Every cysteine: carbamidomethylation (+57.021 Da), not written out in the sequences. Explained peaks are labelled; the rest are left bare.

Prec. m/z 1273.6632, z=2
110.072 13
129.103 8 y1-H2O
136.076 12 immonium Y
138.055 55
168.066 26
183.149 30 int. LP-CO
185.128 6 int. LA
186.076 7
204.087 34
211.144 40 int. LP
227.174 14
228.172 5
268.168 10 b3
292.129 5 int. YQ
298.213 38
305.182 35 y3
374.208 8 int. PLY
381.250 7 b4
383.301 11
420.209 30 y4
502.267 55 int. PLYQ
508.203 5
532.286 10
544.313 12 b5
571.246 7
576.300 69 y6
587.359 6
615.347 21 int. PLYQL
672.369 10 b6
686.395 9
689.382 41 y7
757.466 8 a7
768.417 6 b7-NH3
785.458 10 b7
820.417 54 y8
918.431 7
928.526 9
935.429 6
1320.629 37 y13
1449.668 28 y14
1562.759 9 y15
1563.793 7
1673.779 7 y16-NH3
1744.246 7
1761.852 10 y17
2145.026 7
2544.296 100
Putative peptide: GLPLYQLAQLEGTDQVMLGVDGTK (99%)
Calculated monoisotopic mass: 2545.3098 Da; Explained intensity: 60%; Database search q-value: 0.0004; Source protein: Post-transcriptional regulator MKT1 (MKT1, Q587E3); Species: Trypanosoma brucei; Measured neutral mass: 2545.312 Da; Order not fixed by the main ion series: G1-P3, A8-Q9, G12-V16, G19-V20, G22-K24

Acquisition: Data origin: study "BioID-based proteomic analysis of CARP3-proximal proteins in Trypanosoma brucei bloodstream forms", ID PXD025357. Taxon: Trypanosoma brucei. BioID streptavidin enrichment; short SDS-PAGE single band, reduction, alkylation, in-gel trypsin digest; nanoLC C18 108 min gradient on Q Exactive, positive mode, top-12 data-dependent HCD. Sample details: material: cells; time: bloodstream form. Proteins were proteolysed with trypsin. These spectra were measured on Q Exactive. Fragment m/z values are singly charged equivalents where a charge could be assigned, and as recorded otherwise.